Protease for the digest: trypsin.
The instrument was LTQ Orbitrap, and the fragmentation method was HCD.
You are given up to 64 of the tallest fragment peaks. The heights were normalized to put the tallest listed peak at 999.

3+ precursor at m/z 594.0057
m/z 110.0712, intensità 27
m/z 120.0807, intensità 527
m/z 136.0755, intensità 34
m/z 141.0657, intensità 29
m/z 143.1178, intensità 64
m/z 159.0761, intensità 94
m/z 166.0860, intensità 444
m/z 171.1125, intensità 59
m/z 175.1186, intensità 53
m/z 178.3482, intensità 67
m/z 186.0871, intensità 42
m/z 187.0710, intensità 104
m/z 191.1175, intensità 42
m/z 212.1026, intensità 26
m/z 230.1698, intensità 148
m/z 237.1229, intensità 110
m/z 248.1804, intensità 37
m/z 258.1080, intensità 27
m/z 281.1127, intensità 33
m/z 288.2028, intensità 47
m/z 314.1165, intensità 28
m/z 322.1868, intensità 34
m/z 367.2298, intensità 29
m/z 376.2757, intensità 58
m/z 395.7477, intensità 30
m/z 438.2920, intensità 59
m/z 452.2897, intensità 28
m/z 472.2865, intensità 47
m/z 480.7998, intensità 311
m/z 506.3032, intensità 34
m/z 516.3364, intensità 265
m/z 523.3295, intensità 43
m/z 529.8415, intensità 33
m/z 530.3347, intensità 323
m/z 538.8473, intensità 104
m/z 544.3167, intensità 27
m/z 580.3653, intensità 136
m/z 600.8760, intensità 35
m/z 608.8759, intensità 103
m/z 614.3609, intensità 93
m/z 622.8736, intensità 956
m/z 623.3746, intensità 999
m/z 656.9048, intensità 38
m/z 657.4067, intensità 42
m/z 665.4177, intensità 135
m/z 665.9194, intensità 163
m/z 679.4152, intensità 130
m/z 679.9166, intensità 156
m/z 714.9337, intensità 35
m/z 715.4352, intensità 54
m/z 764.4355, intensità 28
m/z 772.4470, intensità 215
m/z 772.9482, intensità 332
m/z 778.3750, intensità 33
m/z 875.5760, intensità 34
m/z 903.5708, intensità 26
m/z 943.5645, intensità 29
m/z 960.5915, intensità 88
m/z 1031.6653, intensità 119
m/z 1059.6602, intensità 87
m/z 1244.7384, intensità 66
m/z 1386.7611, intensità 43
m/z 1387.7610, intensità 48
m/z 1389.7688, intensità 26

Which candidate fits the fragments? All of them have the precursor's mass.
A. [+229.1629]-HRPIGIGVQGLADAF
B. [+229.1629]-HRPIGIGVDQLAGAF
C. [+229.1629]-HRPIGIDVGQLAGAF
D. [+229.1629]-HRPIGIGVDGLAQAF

It is A, [+229.1629]-HRPIGIGVQGLADAF. Counting the matched b and y ions gives 16 for A, 12 for B, 8 for C and 12 for D.

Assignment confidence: 99%
Assigned peaks:
- 166.0860: y1+
- 237.1229: y2+
- 367.2298: b1+
- 523.3295: b2+
- 395.7477: b5++
- 903.5708: b6+
- 452.2897: b6++
- 960.5915: b7+
- 480.7998: b7++
- 1059.6602: b8+
- 530.3347: b8++
- 1244.7384: b10+
- 622.8736: b10++
- 679.4152: b11++
- 714.9337: b12++
- 772.4470: b13++
- 506.3032: b2-NH3+
- 943.5645: b7-NH3+
- 472.2865: b7-NH3++
- 614.3609: b10-NH3++
- 875.5760: a6+
- 1031.6653: a8+
- 143.1178: internal IG-CO
- 159.0761: internal AD-CO
- 171.1125: internal IG
- 186.0871: internal QG
- 187.0710: internal AD
- 258.1080: internal ADA
- 110.0712: imm(H)
- 120.0807: imm(F)
- 230.1698: cleaved tag
- 623.3746: b10++ 13C
- 679.9166: b11++ 13C
- 715.4352: b12++ 13C
- 772.9482: b13++ 13C